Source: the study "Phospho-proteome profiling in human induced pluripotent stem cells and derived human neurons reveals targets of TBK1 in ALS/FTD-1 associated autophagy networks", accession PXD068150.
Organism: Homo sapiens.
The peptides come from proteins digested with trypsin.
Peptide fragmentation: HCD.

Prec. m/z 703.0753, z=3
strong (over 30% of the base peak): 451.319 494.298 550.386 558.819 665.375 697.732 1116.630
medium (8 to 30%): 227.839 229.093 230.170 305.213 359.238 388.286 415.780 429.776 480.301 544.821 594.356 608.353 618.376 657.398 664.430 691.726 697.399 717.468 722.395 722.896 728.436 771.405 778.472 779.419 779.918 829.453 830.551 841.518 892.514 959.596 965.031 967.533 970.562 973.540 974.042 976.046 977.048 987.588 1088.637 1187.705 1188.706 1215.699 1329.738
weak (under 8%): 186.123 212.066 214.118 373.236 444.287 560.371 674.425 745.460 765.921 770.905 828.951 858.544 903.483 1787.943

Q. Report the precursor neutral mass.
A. Take the m/z, subtract 1.00728, multiply what remains by 3, and you get 2106.204 Da.

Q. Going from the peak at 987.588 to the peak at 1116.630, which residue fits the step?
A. The separation is 129.042, consistent with glutamate (E) at residue mass 129.043.

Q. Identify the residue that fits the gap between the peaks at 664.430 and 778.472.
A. Difference 114.042, in line with asparagine (N) (residue mass 114.043).

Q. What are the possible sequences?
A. (tmtpro)-RVNAIEEVNNNVK(tmtpro) (prob. 0.99)

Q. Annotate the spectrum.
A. 451.319 -> y(1), 550.386 -> y(2), 664.430 -> y(3), 778.472 -> y(4), 892.514 -> y(5), 674.425 -> b(3), 745.460 -> b(4), 373.236 -> b(4)^2, 858.544 -> b(5), 429.776 -> b(5)^2, 987.588 -> b(6), 494.298 -> b(6)^2, 1116.630 -> b(7), 558.819 -> b(7)^2, 1215.699 -> b(8), 608.353 -> b(8)^2, 1329.738 -> b(9), 665.375 -> b(9)^2, 722.395 -> b(10)^2, 779.419 -> b(11)^2, 828.951 -> b(12)^2, 657.398 -> b(3)-NH3, 728.436 -> b(4)-NH3, 841.518 -> b(5)-NH3, 970.562 -> b(6)-NH3, 770.905 -> b(11)-NH3^2, 717.468 -> a(4), 830.551 -> a(5), 959.596 -> a(6), 1088.637 -> a(7), 1187.705 -> a(8), 697.399 -> p-NH3^3, 186.123 -> internal-VN-CO, 214.118 -> internal-VN, 229.093 -> internal-NN, 305.213 -> whole tag, 722.896 -> b(10)^2 isotope, 771.405 -> b(11)-NH3^2 isotope, 779.918 -> b(11)^2 isotope, 829.453 -> b(12)^2 isotope, 1188.706 -> a(8) isotope

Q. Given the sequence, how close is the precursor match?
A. From the calculated m/z, 703.0754, an error of -0.1 ppm follows.

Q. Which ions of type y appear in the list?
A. y1, y2, y3, y4 and y5.

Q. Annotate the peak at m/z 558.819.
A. The peak at m/z 558.819 is the ion b(7)^2, which here means the first 7 residues (RVNAIEE), charge 2+.